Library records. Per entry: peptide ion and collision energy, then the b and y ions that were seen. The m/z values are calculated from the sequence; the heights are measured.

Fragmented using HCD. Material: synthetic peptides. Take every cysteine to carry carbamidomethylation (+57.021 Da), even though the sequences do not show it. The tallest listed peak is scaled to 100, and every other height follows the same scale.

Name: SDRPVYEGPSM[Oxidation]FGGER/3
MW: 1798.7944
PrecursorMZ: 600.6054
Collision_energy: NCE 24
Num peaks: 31
175.1190 5 y(1)
283.1401 4 y(5)^2
356.6578 8 y(6)^2
359.1674 10 b(3)
359.6796 5 b(6)^2
361.1830 7 y(3)
400.1738 2 y(7)^2
418.2045 41 y(4)
424.2009 16 b(7)^2
448.7002 100 y(8)^2
452.7116 19 b(8)^2
477.2109 77 y(9)^2
501.2380 8 b(9)^2
541.7322 8 y(10)^2
544.7540 9 b(10)^2
555.2885 32 b(5)
565.2729 55 y(5)
618.2717 9 b(11)^2
623.2639 6 y(11)^2
691.8059 4 b(12)^2
712.3083 25 y(6)
718.3519 31 b(6)
721.3245 4 y(13)^2
799.3403 25 y(7)
847.3945 51 b(7)
896.3931 24 y(8)
904.4159 62 b(8)
953.4146 20 y(9)
1082.4572 4 y(10)
1088.5007 3 b(10)
1235.5361 3 b(11)

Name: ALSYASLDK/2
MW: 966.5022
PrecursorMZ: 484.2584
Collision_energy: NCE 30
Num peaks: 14
147.1128 11 y(1)
185.1284 22 b(2)
262.1397 2 y(2)
272.1605 5 b(3)
375.2238 3 y(3)
392.1978 2 y(7)^2
435.2238 3 b(4)
448.7398 3 y(8)^2
462.2558 9 y(4)
533.2930 18 y(5)
593.2930 2 b(6)
696.3563 15 y(6)
783.3883 100 y(7)
896.4724 3 y(8)

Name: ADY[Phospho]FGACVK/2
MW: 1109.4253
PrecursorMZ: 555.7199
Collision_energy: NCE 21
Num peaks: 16
147.1128 22 y(1)
187.0713 43 b(2)
246.1812 8 y(2)
406.2119 22 y(3)
430.1010 89 b(3)
462.6879 9 y(7)^2
477.2490 17 y(4)
520.2014 58 y(8)^2
534.2704 100 y(5)
577.1694 26 b(4)
681.3389 87 y(6)
705.2280 7 b(6)
865.2586 7 b(7)
924.3685 83 y(7)
964.3270 12 b(8)
1039.3955 12 y(8)

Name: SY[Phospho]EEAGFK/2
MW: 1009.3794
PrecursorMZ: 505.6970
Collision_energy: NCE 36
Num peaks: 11
147.1128 78 y(1)
294.1812 47 y(2)
331.0690 100 b(2)
351.2027 83 y(3)
422.2398 90 y(4)
460.1116 38 b(3)
551.2824 41 y(5)
589.1542 12 b(4)
660.1913 2 b(5)
680.3250 90 y(6)
923.3546 37 y(7)

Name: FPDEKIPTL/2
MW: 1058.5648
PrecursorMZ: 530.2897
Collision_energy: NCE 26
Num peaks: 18
132.1019 4 y(1)
233.1496 3 y(2)
245.1284 8 b(2)
330.2024 18 y(3)
360.1554 2 b(3)
414.2185 3 b(7)^2
443.2864 1 y(4)
456.7555 100 y(8)^2
464.7424 13 b(8)^2
489.1980 1 b(4)
571.3813 2 y(5)
617.2930 3 b(5)
700.4240 4 y(6)
730.3770 14 b(6)
815.4509 17 y(7)
827.4298 1 b(7)
912.5037 8 y(8)
928.4775 3 b(8)

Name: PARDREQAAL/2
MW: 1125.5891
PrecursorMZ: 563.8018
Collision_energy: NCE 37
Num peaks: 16
132.1019 46 y(1)
169.0972 18 b(2)
203.1390 54 y(2)
298.6668 18 b(5)^2
325.1983 16 b(3)
363.1881 80 b(6)^2
427.2174 32 b(7)^2
440.2252 100 b(4)
462.7359 38 b(8)^2
479.7569 9 y(8)^2
498.2545 36 b(9)^2
515.2755 18 y(9)^2
596.3263 11 b(5)
687.3784 47 y(6)
725.3689 13 b(6)
802.4053 33 y(7)

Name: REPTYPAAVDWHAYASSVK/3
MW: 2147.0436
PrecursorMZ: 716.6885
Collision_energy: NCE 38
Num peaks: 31
147.1128 40 y(1)
246.1812 10 y(2)
286.1510 12 b(2)
333.2133 8 y(3)
372.6874 11 b(6)^2
383.2037 2 b(3)
408.2060 5 b(7)^2
420.2453 9 y(4)
431.7245 15 y(8)^2
443.7245 9 b(8)^2
484.2514 16 b(4)
491.2824 12 y(5)
524.7642 3 y(9)^2
643.8118 2 b(11)^2
647.3148 74 b(5)
654.3457 21 y(6)
667.3304 2 y(12)^2
712.3413 19 b(12)^2
725.3828 39 y(7)
747.8599 21 b(13)^2
751.3754 2 y(14)^2
815.4046 29 b(7)
829.3915 8 b(14)^2
862.4418 15 y(8)
864.9101 5 b(15)^2
886.4418 28 b(8)
985.5101 10 b(9)
1048.5210 7 y(9)
1100.5371 100 b(10)
1163.5480 6 y(10)
1286.6165 25 b(11)

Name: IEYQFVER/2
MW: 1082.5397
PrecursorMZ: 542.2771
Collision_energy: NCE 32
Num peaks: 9
175.1190 10 y(1)
243.1339 35 b(2)
304.1616 5 y(2)
403.2299 9 y(3)
406.1973 2 b(3)
550.2984 40 y(4)
678.3569 28 y(5)
841.4203 100 y(6)
970.4629 43 y(7)

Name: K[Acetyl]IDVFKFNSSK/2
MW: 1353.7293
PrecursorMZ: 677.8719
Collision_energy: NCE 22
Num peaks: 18
147.1128 12 y(1)
234.1448 9 y(2)
284.1969 44 b(2)
321.1768 4 y(3)
399.2238 31 b(3)
435.2198 3 y(4)
498.2922 22 b(4)
536.2771 22 y(9)^2
582.2882 17 y(5)
645.3607 9 b(5)
710.3832 18 y(6)
857.4516 38 y(7)
920.5240 3 b(7)
956.5200 22 y(8)
1071.5470 100 y(9)
1121.5990 4 b(9)
1184.6310 4 y(10)
1208.6310 4 b(10)